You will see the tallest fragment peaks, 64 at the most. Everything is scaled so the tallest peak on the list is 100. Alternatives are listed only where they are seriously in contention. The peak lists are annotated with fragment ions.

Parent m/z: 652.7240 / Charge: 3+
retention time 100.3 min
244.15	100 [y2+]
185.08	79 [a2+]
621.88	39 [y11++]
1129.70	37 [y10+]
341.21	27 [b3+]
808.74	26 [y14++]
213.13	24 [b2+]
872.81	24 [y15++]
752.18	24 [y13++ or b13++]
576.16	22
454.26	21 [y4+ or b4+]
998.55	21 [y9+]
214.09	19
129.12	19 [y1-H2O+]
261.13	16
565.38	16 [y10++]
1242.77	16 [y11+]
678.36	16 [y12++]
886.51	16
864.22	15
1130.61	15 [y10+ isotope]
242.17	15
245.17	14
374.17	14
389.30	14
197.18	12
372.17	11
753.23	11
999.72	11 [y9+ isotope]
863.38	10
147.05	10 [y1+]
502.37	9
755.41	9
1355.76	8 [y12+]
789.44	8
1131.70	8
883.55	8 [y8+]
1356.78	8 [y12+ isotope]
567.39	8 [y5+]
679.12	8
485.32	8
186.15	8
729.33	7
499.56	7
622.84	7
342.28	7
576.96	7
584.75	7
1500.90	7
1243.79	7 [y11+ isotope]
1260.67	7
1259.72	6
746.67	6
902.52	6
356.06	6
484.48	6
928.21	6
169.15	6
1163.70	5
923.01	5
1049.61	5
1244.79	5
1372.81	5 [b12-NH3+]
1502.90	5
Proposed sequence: LVQLFLLMDSTKLPIPK
Probability correct: 0.99
Could also be: nothing close
Matched intensity: 61%
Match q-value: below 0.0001
Taxon: Mus musculus
Observed mass: 1955.150 Da
Order not fixed by the main ion series: L1-V2, L4-F5, S10-K12, L13-I15

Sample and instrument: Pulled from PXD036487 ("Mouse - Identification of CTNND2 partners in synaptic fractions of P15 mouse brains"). The analysed material came from Mus musculus. The sample: strain: Swiss; material: brain synaptic membrane fraction; time: postnatal day 15. The digestion used trypsin. The fragmentation method was HCD, and the measurements were made on Orbitrap Fusion. MS2 resolution: low (0.5 m/z tolerance).